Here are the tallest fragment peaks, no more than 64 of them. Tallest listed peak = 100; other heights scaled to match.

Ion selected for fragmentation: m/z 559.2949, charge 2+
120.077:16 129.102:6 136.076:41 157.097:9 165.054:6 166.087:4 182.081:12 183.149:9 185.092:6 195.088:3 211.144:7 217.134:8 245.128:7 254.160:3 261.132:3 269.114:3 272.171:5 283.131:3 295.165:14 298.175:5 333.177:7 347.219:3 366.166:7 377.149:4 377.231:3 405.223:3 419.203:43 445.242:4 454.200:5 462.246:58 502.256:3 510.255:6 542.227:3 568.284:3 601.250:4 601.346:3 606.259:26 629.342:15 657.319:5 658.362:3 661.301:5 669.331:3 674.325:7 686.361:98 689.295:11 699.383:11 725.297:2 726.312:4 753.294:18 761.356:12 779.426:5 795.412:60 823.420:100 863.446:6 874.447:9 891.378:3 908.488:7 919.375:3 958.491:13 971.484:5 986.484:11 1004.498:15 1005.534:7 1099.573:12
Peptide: RFDPLGHYL (99%)
Elemental formula: C53H76N14O13
Monoisotopic mass: 1116.5716 Da
Share of listed intensity explained: 48%
From protein: Activating molecule in BECN1-regulated autophagy protein 1 (AMBRA1, Q9C0C7)
Protein positions: 187-195
Protein's organism: Homo sapiens
Measured neutral mass: 1116.575 Da
Identified fragments: y2+ +YL at 295.17; y4++ +GH at 245.13; y6+ +PL at 699.38; b3+ +RFD at 419.20; b5+ +PL at 629.34; b6+ +G at 686.36; b7+ +H at 823.42; b8+ +Y at 986.48; b6-NH3+ at 669.33; a5+ at 601.35; a6+ at 658.36; a8+ at 958.49; internal PL-CO at 183.15; internal GH at 195.09; internal PL at 211.14; internal PLGH at 405.22; internal PLGHY at 568.28; Imm-Y at 136.08

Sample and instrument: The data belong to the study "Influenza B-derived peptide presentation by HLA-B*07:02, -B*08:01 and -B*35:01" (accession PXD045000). Species of origin: Homo sapiens. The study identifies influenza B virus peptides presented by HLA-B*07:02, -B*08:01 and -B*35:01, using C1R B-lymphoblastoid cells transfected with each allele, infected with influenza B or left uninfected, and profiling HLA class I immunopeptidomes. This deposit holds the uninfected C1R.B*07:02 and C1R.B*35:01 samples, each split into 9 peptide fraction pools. Sample conditions: strain: C1R.B*35:01; material: B-lymphoblastoid cells; genotype: transfected with HLA-B*35:01; treatment: uninfected; extract: HLA class I peptides immunopurified with W6/32 antibody; fraction: pool 8. The analysis was done without digesting the sample with a protease. MS/MS acquired on Q Exactive.